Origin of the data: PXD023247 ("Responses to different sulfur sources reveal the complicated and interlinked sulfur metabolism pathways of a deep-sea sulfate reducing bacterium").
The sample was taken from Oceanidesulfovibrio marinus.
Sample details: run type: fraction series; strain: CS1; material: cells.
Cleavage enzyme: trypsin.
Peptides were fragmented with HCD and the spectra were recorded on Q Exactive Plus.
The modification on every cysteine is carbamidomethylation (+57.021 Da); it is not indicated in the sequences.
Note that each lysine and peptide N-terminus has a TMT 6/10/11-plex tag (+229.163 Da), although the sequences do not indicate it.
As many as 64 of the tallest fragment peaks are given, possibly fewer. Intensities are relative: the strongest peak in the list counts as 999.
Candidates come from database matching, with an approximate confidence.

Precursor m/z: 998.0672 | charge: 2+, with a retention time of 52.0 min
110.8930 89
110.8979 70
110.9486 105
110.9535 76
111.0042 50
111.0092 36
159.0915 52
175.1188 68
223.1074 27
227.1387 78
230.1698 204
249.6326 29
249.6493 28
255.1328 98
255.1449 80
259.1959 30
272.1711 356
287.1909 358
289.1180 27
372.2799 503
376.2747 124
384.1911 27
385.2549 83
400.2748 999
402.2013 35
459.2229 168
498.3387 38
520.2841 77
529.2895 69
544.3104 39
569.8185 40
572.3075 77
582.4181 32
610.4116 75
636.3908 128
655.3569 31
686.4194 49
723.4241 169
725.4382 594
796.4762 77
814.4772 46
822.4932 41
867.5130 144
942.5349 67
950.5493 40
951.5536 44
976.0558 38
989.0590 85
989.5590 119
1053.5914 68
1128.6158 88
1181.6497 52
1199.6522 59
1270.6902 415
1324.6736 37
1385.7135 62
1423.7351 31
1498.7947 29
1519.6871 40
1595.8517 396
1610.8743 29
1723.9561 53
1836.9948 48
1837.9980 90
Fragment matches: 175.1188 y1 +R, 272.1711 y2 +P, 385.2549 y3 +I, 498.3387 y4 +L, 686.4194 y6 +ST, 814.4772 y7 +Q, 942.5349 y8 +Q, 1128.6158 y9 +W, 1199.6522 y10 +A, 1270.6902 y11 +A, 1385.7135 y12 +D, 1498.7947 y13 +L, 1595.8517 y14 +P, 287.1909 b1 +G, 400.2748 b2 +L, 610.4116 b4 +PL, 725.4382 b5 +D, 796.4762 b6 +A, 867.5130 b7 +A, 1053.5914 b8 +W, 1181.6497 b9 +Q, 1610.8743 b13, 1723.9561 b14 +I, 255.1449 y2-17, 259.1959 a1, 372.2799 a2, 582.4181 a4, 989.0590 prec-18^2, 989.5590 prec-17^2, 159.0915 immonium W, 230.1698 cleaved tag
Leading candidate: GLPLDAAWQQSTLIPR - very high
Mods: only the fixed ones
Chemical formula: C88[13C]4H148N23[15N]O25
Precursor mass error: +2.3 ppm
Explained intensity: 72%
Bonds covered: 14 of 15
Observed mass: 1994.120 Da
Residues whose order the peaks leave open: S11-T12